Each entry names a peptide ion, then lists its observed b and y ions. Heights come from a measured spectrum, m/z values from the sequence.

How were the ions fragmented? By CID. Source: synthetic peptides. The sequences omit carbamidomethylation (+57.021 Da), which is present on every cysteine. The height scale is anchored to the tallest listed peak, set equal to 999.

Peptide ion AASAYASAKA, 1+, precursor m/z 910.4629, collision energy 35
301.151; 88 [b4]
376.219; 353 [y4]
447.256; 382 [y5]
464.214; 323 [b5]
535.251; 500 [b6]
610.320; 441 [y6]
622.283; 411 [b7]
681.357; 353 [y7]
693.320; 999 [b8]
768.389; 353 [y8]
821.415; 353 [b9]
839.426; 294 [y9]

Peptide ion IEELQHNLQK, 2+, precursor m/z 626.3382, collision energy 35
243.134; 320 [b2]
275.171; 70 [y2]
320.182; 10 [y5²⁺]
372.177; 360 [b3]
375.693; 30 [b6²⁺]
384.212; 30 [y6²⁺]
388.255; 120 [y3]
432.714; 20 [b7²⁺]
440.754; 120 [y7²⁺]
485.261; 210 [b4]
489.256; 60 [b8²⁺]
502.298; 500 [y4]
505.275; 999 [y8²⁺]
553.285; 60 [b9²⁺]
569.796; 559 [y9²⁺]
613.319; 100 [b5]
639.357; 689 [y5]
750.378; 559 [b6]
767.416; 490 [y6]
864.421; 280 [b7]
880.500; 420 [y7]
977.505; 400 [b8]
1009.543; 470 [y8]
1105.564; 569 [b9]
1138.585; 40 [y9]

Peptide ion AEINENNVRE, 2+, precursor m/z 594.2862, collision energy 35
201.087; 170 [b2]
304.162; 589 [y2]
314.171; 140 [b3]
316.162; 10 [y5²⁺]
403.230; 190 [y3]
428.214; 90 [b4]
437.704; 20 [y7²⁺]
494.246; 999 [y8²⁺]
517.273; 200 [y4]
520.760; 519 [b9²⁺]
557.257; 280 [b5]
558.768; 170 [y9²⁺]
631.316; 450 [y5]
671.299; 70 [b6]
760.358; 320 [y6]
785.342; 70 [b7]
874.401; 739 [y7]
884.411; 330 [b8]
987.485; 260 [y8]
1040.512; 80 [b9]

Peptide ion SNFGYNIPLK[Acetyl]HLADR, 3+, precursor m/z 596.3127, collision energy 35
202.082; 90 [b2]
306.167; 10 [y5²⁺]
349.151; 80 [b3]
361.183; 40 [y3]
406.172; 20 [b4]
447.761; 10 [y7²⁺]
474.267; 50 [y4]
496.288; 519 [y8²⁺]
552.830; 200 [y9²⁺]
569.235; 60 [b5]
609.851; 220 [y10²⁺]
611.326; 20 [y5]
683.278; 20 [b6]
691.383; 270 [y11²⁺]
713.878; 40 [b12²⁺]
719.894; 549 [y12²⁺]
781.432; 20 [y6]
793.428; 999 [y13²⁺]
796.362; 30 [b7]
806.910; 50 [b14²⁺]
850.449; 20 [y14²⁺]
991.568; 40 [y8]

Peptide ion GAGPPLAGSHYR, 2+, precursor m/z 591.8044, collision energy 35
175.119; 20 [y1]
186.087; 20 [b3]
283.140; 30 [b4]
338.182; 80 [y2]
345.670; 10 [y6²⁺]
380.193; 30 [b5]
450.738; 50 [y8²⁺]
475.241; 80 [y3]
493.277; 120 [b6]
499.264; 889 [y9²⁺]
527.775; 999 [y10²⁺]
562.273; 70 [y4]
563.294; 100 [y11²⁺]
564.314; 290 [b7]
619.295; 360 [y5]
621.336; 20 [b8]
690.332; 310 [y6]
708.367; 20 [b9]
803.416; 60 [y7]
845.426; 70 [b10]
900.469; 260 [y8]
997.521; 30 [y9]
1008.490; 70 [b11]
1054.543; 20 [y10]

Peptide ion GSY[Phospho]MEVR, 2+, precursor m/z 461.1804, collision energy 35
145.061; 90 [b2]
175.119; 320 [y1]
274.187; 939 [y2]
388.090; 470 [b3]
389.154; 90 [y5²⁺]
403.230; 569 [y3]
432.670; 669 [y6²⁺]
519.131; 130 [b4]
534.270; 809 [y4]
648.174; 330 [b5]
747.242; 200 [b6]
777.300; 999 [y5]

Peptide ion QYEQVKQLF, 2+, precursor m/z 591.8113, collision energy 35
279.170; 190 [y2]
292.129; 70 [b2]
381.729; 20 [y6²⁺]
388.701; 10 [b6²⁺]
407.229; 100 [y3]
421.172; 190 [b3]
446.250; 50 [y7²⁺]
452.730; 120 [b7²⁺]
509.272; 999 [b8²⁺]
527.782; 50 [y8²⁺]
535.324; 869 [y4]
549.230; 60 [b4]
634.392; 170 [y5]
648.299; 430 [b5]
762.451; 140 [y6]
776.394; 120 [b6]
891.493; 190 [y7]
904.452; 160 [b7]
1017.536; 160 [b8]
1054.557; 60 [y8]

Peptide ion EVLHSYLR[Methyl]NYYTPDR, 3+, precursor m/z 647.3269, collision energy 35
229.118; 30 [b2]
387.199; 20 [y3]
479.261; 50 [b4]
488.246; 60 [y4]
506.782; 30 [b8²⁺]
549.770; 80 [y8²⁺]
563.804; 40 [b9²⁺]
566.293; 20 [b5]
606.312; 90 [y9²⁺]
651.310; 50 [y5]
687.844; 240 [y10²⁺]
726.867; 50 [b11²⁺]
731.360; 999 [y11²⁺]
777.391; 50 [b12²⁺]
799.889; 589 [y12²⁺]
814.373; 30 [y6]
825.917; 10 [b13²⁺]
856.431; 290 [y13²⁺]
883.431; 190 [b14²⁺]
928.416; 50 [y7]